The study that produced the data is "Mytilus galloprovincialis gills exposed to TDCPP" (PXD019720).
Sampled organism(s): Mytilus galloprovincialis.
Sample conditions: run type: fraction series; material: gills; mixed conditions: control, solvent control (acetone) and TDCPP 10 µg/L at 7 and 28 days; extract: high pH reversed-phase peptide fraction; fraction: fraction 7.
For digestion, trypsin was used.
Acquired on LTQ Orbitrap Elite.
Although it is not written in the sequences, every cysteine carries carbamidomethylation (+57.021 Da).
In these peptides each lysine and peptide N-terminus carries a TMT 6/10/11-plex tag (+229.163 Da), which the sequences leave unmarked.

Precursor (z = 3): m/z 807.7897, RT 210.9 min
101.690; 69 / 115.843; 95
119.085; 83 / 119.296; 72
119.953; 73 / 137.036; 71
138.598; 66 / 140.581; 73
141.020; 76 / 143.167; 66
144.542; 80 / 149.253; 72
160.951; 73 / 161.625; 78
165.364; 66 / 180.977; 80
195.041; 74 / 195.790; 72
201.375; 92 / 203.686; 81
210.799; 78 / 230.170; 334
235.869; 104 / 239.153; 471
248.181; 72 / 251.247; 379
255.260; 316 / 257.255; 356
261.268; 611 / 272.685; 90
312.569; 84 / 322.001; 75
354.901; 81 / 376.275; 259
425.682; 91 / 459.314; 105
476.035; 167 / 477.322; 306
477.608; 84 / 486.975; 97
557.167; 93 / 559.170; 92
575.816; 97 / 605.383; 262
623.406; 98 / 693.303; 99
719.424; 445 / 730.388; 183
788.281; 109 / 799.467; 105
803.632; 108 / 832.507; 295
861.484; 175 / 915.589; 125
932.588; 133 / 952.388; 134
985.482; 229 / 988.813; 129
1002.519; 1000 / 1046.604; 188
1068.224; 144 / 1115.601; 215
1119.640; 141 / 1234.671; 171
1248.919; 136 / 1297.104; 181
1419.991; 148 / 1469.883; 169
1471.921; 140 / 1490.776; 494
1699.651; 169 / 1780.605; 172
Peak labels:
376.275: y1 +K
477.322: y2 +T
605.383: y3 +Q
719.424: y4 +N
832.507: y5 +L
1046.604: y7 +DV
1002.519: b7
1115.601: b8 +I
1490.776: b11 +FLD
459.314: y2-H2O
230.170: intact tag
Sequence: RGPEAFDIFLDVLNQTK
Match confidence: almost certain
Modifications: only the fixed ones
Elemental formula: C105[13C]8H179N25[15N]2O31
Bond coverage: 9 of 16
Organism: Mytilus galloprovincialis
Stretches of unproven order: R1-D7, F9-L10